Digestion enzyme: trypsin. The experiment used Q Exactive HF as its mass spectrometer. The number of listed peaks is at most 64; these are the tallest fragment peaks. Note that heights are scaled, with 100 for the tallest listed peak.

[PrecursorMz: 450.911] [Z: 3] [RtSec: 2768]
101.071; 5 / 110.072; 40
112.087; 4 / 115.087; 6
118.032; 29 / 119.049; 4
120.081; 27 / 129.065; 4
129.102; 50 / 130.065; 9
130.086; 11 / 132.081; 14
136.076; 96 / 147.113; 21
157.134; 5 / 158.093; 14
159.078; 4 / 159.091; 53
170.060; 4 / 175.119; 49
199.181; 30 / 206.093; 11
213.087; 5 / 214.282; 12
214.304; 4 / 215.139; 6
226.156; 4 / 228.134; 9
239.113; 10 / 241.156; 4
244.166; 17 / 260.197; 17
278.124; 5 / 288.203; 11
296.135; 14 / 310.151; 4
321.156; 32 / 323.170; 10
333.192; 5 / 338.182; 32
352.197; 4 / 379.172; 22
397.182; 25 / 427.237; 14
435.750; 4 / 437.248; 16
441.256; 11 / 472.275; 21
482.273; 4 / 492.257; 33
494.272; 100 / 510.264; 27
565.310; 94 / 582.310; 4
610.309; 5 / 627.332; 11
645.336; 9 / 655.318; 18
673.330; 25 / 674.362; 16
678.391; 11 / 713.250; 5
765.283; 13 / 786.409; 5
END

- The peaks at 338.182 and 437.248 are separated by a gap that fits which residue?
  A gap of 99.066 fits valine (V), residue mass 99.068.

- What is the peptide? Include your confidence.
    SAHTLYLAGVYR - 99%

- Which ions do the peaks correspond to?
  175.119,y1
338.182,y2
437.248,y3
494.272,y4
565.310,y5
678.391,y6
159.078,b2
296.135,b3
397.182,b4
510.264,b5
673.330,b6
786.409,b7
158.093,y1-NH3
321.156,y2-NH3
278.124,b3-H2O
379.172,b4-H2O
492.257,b5-H2O
655.318,b6-H2O
482.273,a5
645.336,a6
101.071,AG-CO internal
129.065,AG internal
215.139,TL internal
228.134,AGV internal
239.113,HT internal
310.151,AHT internal
352.197,HTL internal
110.072,imm(H)
112.087,imm(R-NH3)
136.076,imm(Y)

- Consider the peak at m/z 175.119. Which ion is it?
  Peak at m/z 175.119, assigned y1: the last residue (R), charge 1+.

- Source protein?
  Coatomer subunit gamma (DPMN_129937, A0A9D4JYQ5), residues 777 to 788.